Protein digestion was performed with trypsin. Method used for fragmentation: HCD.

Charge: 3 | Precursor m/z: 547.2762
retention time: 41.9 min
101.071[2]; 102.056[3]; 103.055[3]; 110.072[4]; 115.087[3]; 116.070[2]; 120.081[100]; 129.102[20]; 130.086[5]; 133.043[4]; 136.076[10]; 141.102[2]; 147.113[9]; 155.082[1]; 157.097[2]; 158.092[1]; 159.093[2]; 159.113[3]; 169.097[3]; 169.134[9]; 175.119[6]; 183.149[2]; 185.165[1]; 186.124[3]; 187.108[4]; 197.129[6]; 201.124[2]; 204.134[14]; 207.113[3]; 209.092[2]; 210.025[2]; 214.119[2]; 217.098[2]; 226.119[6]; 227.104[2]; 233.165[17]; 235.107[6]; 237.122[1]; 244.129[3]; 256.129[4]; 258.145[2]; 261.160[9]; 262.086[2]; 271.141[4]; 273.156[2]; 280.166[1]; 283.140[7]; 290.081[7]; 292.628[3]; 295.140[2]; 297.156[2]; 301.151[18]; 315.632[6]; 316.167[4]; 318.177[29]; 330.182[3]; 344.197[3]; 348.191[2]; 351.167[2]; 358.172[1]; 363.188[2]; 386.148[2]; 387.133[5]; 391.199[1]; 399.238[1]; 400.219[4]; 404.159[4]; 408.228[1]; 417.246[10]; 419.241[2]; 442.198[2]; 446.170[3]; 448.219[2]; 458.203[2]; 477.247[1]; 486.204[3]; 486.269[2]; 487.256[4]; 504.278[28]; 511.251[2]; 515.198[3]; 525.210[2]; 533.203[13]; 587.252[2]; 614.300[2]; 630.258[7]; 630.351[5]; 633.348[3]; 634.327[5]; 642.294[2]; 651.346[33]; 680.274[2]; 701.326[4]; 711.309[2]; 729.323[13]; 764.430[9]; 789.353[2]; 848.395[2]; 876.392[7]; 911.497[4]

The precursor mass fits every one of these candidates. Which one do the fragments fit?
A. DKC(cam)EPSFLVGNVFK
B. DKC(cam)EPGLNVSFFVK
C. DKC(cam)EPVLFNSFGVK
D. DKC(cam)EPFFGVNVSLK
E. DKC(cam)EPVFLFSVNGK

Which one? E, DKC(cam)EPVFLFSVNGK. Matched b and y fragment ions: 7 for A, 7 for B, 9 for C, 6 for D and 15 for E.

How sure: near certain
Matched peaks: 120.081 [Imm-F], 651.346 [y6], 318.177 [y3], 504.278 [y5], 129.102 [y1-H2O], 301.151 [y3-NH3], 233.165 [int(FL-CO)], 204.134 [y2], 729.323 [b6], 533.203 [b4], 417.246 [y4], 764.430 [y7], 261.160 [int(FL)], 147.113 [y1], 169.134 [int(PV-CO)], 630.258 [b5], 290.081 [int(C(cam)E)], 876.392 [b7], 197.129 [int(PV)], 315.632 [b5^2+], 226.119 [b2-H2O], 235.107 [int(FS)], 130.086 [y1-NH3], 387.133 [b3-NH3], 187.108 [y2-NH3], 400.219 [y4-NH3], 404.159 [b3], 487.256 [y5-NH3], 911.497 [y8], 271.141 [int(VNG)], 133.043 [Imm-C(cam)], 701.326 [a6], 207.113 [int(FS-CO)], 330.182 [int(LFS-H2O)], 344.197 [int(PVF)], 244.129 [b2], 186.124 [y2-H2O], 102.056 [Imm-E], 486.204 [int(C(cam)EPV)], 711.309 [b6-H2O], 214.119 [int(VN)], 217.098 [int(FS-H2O)], 486.269 [y5-H2O], 448.219 [int(FSVN)], 348.191 [int(LFS)], 227.104 [b2-NH3], 848.395 [a7], 262.086 [int(C(cam)E-CO)], 386.148 [b3-H2O], 408.228 [int(FLF)], 399.238 [y4-H2O], 358.172 [int(SVNG)]